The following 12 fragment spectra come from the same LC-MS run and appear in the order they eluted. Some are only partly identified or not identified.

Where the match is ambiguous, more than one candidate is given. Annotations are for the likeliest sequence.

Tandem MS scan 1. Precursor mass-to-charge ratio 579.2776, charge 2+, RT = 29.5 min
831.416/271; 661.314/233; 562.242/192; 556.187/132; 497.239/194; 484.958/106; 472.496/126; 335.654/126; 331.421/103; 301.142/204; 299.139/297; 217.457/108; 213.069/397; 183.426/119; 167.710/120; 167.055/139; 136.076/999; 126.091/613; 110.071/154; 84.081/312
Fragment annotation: y5 = 562.242; y6 +V = 661.314; y7 +K(ac) = 831.416; b3 +YYK(ac) = 497.239; a2 = 299.139; K-NH3 immonium = 84.081; K(ac)-NH3 immonium = 126.091; Y immonium = 136.076
Best candidate: YYK(ac)VDENGK
Confidence: probable
Molecular formula: C52H76N12O18 | Mass error: +0.5 ppm | Precursor neutral mass: 1156.541 Da

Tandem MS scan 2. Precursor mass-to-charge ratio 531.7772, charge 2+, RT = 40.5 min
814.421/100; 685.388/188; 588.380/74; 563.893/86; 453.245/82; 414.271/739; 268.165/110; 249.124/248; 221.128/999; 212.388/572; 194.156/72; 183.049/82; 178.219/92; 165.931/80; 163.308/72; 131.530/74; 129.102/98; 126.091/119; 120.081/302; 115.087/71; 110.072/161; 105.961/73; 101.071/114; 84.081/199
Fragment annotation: y3 +PK(ac)K = 414.271; y6 +GVD = 685.388; y7 +E = 814.421; b2 +TF = 249.124; y1-H2O = 129.102; a2 = 221.128; int PK(ac) = 268.165; K-NH3 immonium = 84.081; F immonium = 120.081; K(ac)-NH3 immonium = 126.091
Best candidate: TFEGVDPK(ac)K
Confidence: probable
Molecular formula: C48H75N11O16 | Mass error: +0.5 ppm | Precursor neutral mass: 1061.540 Da

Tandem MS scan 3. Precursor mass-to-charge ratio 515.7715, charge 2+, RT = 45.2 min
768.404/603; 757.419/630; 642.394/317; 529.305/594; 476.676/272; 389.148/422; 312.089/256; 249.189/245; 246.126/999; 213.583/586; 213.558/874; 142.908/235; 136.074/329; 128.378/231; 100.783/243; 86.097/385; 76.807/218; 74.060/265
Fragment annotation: y4 = 529.305; y5 +L = 642.394; y6 +D = 757.419; b3 +C(cam)ID = 389.148; a2 = 246.126; L/I immonium = 86.097
Best candidate: C(cam)IDLPSK(ac)R
Confidence: probable
Molecular formula: C43H75N13O14S | Mass error: +0.7 ppm | Precursor neutral mass: 1029.528 Da

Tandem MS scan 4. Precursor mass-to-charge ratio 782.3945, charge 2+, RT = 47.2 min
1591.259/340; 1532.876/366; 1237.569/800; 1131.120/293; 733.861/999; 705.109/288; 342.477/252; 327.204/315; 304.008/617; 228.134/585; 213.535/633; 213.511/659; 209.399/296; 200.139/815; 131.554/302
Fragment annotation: y10 = 1237.569; b2 +NL = 228.134; b3 +V = 327.204; a2 = 200.139
Best candidate: NLVSTQC(cam)SELK(ac)SR
Confidence: uncertain
Precursor neutral mass: 1562.774 Da

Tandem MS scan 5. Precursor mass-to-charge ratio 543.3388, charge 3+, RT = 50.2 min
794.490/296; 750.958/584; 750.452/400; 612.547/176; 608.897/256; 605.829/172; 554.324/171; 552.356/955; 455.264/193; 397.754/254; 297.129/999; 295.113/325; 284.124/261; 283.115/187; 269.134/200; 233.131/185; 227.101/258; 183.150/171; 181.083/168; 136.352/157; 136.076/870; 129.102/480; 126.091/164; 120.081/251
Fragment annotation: y6 = 794.490; y6++ = 397.754; y9++ +PLV = 552.356; y10++ +L = 608.897; y13++ +GPE = 750.452; int GPE = 284.124; K(ac)-NH3 immonium = 126.091; y13++ isotope = 750.958
Best candidate: KGPELPLVPVK(ac)RPR
Confidence: probable
Molecular formula: C75H130N22O18 | Mass error: +0.8 ppm | Precursor neutral mass: 1626.995 Da

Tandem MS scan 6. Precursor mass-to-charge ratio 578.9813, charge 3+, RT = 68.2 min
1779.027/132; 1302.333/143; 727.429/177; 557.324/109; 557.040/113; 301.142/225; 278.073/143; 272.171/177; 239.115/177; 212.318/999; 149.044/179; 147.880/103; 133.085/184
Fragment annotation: y2 +PR = 272.171; y4 +VW = 557.324; y5 +K(ac) = 727.429; b2 +HT = 239.115
Best candidate: HTLNQIDSVK(ac)VWPR
Confidence: probable
Molecular formula: C78H123N23O22 | Mass error: +0.4 ppm | Precursor neutral mass: 1733.922 Da

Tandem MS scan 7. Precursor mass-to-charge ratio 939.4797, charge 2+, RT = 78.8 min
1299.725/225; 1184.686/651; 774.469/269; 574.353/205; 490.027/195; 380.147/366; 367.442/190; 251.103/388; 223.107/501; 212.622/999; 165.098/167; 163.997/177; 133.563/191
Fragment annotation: y5 = 574.353; y7 +SL = 774.469; y11 = 1184.686; y12 +D = 1299.725; b2 +SY = 251.103; b3 +E = 380.147; a2 = 223.107
Best candidate: SYEAQDPEIASLSGK(ac)LK
Confidence: probable
Also possible: SYEAQDPEIASLSGKLK(ac) (outside chance)
The doubt is over which residue is modified.
Molecular formula: C82H132N20O30 | Mass error: +1.6 ppm | Precursor neutral mass: 1876.945 Da

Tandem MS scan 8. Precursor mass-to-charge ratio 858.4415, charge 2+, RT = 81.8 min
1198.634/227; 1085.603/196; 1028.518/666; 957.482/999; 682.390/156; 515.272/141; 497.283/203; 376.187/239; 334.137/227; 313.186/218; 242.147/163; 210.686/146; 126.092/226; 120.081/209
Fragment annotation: y7 = 957.482; y8 +A = 1028.518; y9 +K(ac) = 1198.634; b3 +IFD = 376.187; int AAK(ac) = 313.186; int FDA = 334.137; F immonium = 120.081; K(ac)-NH3 immonium = 126.092
Best candidate: IFDAAK(ac)APIQWEER
Confidence: probable
Molecular formula: C79H118N20O23 | Mass error: +0.3 ppm | Precursor neutral mass: 1714.868 Da

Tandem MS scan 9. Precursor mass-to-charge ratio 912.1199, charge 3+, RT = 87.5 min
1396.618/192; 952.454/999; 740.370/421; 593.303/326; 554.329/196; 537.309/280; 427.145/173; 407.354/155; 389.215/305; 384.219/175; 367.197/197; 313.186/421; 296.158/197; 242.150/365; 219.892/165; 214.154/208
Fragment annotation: y4 = 389.215; y6 +GF = 593.303; y7 +F = 740.370; y9 +PD = 952.454; b2 +QI = 242.150; b3 +A = 313.186; b4 +A = 384.219; b5 +K(ac) = 554.329; b3-NH3 = 296.158; b4-NH3 = 367.197; b5-NH3 = 537.309; a2 = 214.154
Best candidate: QIAAK(ac)IGGDAATTVNNNTPDFGFGGQK
Confidence: probable
Molecular formula: C118H184N34O41 | Mass error: +0.7 ppm | Precursor neutral mass: 2733.338 Da

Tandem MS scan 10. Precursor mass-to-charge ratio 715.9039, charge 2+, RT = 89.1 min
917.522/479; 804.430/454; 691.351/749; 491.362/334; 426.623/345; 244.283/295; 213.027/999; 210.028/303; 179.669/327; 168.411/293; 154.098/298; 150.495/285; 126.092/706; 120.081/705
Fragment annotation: y6 = 691.351; y7 +I = 804.430; y8 +L = 917.522; K(ac)-NH3 immonium = 126.092
Best candidate: ETLK(ac)LISGWVSR
Confidence: probable
Molecular formula: C65H107N17O19 | Mass error: +0.2 ppm | Precursor neutral mass: 1429.793 Da

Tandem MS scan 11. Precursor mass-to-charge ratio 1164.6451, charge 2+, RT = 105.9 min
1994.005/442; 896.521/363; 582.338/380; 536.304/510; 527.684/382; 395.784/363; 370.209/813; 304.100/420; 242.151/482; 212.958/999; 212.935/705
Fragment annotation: y4 = 536.304; b2 +LQ = 242.151; b3 +Q = 370.209
Best candidate: LQQLEDK(ac)LNNELLAKFLEK
Confidence: outside chance
Also possible: LQQLEDKLNNELLAK(ac)FLEK (outside chance)
The doubt is over which residue is modified.
Precursor neutral mass: 2327.276 Da

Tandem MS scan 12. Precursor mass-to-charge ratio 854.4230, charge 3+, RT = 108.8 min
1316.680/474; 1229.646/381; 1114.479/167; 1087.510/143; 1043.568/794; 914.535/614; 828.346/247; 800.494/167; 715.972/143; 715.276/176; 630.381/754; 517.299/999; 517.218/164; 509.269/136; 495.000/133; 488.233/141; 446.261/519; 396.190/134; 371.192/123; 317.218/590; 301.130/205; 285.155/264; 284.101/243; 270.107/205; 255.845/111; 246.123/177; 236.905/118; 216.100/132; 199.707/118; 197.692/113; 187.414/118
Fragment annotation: y3 +GLK = 317.218; y4 +E = 446.261; y5 +A = 517.299; y6 +L = 630.381; y7 +K(ac) = 800.494; y8 +N = 914.535; y9 +E = 1043.568; y10 +W = 1229.646; y11 +S = 1316.680; b2 +WN = 301.130; b2-NH3 = 284.101; b6-NH3 = 715.276; b7-NH3 = 828.346; b10-H2O = 1114.479; int NT = 216.100; int NK(ac) = 285.155; int LAEG = 371.192
Best candidate: WNTDNTLGTEISWENK(ac)LAEGLK
Confidence: probable
Molecular formula: C113H173N29O39 | Mass error: +1.0 ppm | Precursor neutral mass: 2560.247 Da

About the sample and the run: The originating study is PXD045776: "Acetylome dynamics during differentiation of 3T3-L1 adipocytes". The sample derives from Mus musculus. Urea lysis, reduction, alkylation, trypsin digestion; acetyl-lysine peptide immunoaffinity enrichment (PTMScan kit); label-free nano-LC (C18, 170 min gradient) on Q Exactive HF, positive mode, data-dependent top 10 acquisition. Experimental condition: strain: 3T3-L1; material: differentiating adipocyte cells; extract: acetyl-lysine peptide immunoaffinity enrichment. The digesting enzyme was trypsin. Tandem mass spectra were obtained on Q Exactive HF.